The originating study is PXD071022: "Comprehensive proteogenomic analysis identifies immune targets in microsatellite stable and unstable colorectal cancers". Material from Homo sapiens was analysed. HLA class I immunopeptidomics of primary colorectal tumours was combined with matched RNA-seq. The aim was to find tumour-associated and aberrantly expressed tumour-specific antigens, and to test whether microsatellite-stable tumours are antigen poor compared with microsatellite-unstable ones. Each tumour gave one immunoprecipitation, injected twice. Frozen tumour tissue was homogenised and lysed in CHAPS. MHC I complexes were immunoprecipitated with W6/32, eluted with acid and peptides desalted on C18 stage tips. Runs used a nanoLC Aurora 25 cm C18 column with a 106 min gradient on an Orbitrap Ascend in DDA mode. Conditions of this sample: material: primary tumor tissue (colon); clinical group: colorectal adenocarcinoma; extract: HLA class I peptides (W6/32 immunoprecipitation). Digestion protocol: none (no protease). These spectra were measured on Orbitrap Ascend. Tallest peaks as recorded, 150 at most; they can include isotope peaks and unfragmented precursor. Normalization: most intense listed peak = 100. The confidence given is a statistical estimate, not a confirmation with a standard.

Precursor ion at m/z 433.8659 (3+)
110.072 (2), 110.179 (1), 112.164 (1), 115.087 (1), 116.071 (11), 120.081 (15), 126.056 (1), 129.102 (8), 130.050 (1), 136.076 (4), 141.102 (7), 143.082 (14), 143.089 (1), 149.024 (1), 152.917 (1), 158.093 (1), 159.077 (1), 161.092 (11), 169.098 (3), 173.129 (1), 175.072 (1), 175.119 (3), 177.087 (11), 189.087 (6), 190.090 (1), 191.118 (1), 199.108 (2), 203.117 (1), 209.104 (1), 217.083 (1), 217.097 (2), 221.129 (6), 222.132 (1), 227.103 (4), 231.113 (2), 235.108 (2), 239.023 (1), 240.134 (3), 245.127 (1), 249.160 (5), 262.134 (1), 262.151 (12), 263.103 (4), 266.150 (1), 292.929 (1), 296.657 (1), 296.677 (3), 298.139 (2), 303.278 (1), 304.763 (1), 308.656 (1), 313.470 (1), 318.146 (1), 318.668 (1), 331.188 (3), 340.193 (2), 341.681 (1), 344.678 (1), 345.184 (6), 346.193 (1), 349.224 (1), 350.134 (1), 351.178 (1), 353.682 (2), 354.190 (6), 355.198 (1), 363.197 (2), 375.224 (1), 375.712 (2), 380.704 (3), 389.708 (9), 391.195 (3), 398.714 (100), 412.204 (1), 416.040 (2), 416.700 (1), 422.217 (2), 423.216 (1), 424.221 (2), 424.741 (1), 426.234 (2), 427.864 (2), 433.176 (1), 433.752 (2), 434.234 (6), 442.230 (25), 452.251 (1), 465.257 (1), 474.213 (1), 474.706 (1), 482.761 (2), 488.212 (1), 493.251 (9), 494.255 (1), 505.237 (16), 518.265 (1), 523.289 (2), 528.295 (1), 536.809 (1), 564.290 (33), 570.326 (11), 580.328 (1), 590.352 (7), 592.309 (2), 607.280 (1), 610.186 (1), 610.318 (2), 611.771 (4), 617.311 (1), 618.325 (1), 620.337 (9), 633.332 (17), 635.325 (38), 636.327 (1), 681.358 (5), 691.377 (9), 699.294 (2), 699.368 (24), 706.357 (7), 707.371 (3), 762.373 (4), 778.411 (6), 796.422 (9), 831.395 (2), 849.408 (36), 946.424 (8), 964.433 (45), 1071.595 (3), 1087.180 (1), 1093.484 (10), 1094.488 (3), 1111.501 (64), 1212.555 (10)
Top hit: STFDSEKNESR
Reliability: secure
Next best: none found
Chemical formula: C52H82N16O23
Intensity explained: 35%
Bond coverage: 10 of 10
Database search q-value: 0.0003
Protein match: LIM domain and actin-binding protein 1 (LIMA1, Q9UHB6)
Location: 244-254
Protein's organism: Homo sapiens
Stretches of unproven order: none
Matched peaks: 120.081 = imm(F) | 158.093 = y1-NH3 | 161.092 = a2 | 175.119 = y1 | 189.087 = b2 | 190.090 = b2 M+1 | 245.127 = y2-NH3 | 262.151 = y2 | 308.656 = y5-NH3 2+ | 318.146 = b3-H2O | 350.134 = FDS internal | 391.195 = y3 | 427.864 = precursor-H2O 3+ | 474.213 = y8-NH3 2+ | 488.212 = y4-NH3 | 505.237 = y4 | 633.332 = y5 | 762.373 = y6 | 831.395 = y7-H2O | 849.408 = y7 | 946.424 = y8-H2O | 964.433 = y8 | 1093.484 = y9-H2O | 1094.488 = y9-H2O M+1 | 1111.501 = y9 | 1212.555 = y10